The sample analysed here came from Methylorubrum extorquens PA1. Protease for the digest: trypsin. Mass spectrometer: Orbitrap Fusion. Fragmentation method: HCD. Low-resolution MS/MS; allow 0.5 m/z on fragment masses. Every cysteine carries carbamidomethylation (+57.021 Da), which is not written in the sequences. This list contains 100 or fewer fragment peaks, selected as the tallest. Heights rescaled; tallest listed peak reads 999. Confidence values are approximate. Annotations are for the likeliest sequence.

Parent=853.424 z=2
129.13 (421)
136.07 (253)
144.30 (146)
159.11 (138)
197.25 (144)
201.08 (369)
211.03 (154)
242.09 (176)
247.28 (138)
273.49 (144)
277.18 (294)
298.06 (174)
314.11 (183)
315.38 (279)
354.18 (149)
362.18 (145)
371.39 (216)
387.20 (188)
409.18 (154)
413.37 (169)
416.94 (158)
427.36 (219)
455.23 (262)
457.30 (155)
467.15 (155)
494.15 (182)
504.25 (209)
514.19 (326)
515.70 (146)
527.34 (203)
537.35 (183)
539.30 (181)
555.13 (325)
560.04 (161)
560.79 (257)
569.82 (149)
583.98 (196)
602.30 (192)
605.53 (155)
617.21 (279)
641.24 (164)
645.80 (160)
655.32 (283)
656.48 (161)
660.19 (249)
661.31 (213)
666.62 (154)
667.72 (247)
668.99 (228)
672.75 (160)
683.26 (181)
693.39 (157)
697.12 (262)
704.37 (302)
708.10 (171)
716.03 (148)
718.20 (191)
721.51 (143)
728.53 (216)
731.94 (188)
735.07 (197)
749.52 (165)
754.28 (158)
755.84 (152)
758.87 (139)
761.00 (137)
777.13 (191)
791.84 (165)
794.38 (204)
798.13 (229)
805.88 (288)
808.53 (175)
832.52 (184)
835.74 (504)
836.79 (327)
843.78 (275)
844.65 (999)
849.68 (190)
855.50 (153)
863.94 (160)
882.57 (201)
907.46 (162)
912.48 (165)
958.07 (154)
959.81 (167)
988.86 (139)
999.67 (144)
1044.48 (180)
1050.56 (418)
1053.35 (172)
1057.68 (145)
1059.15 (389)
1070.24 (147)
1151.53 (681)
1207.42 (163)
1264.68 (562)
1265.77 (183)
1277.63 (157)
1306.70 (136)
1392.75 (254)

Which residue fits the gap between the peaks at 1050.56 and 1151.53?
Between the peaks lies a gap of 100.97, matching threonine (T), for which the residue mass is 101.05.

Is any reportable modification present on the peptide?
No modifications to list.

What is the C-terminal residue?
Residue: arginine (R).

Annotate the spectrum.
immonium W at 159.11, b2 at 201.08, b3 at 314.11, a5 at 527.34, b5-H2O at 537.35, b5 at 555.13, y12++ at 697.12, y7 at 749.52, precursor-H2O++ at 844.65, y9 at 1050.56, y10 at 1151.53, y11 at 1264.68, y11 13C at 1265.77, y12 at 1392.75

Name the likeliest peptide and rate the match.
1) EALKITWDDSAAETR (prob. 0.99)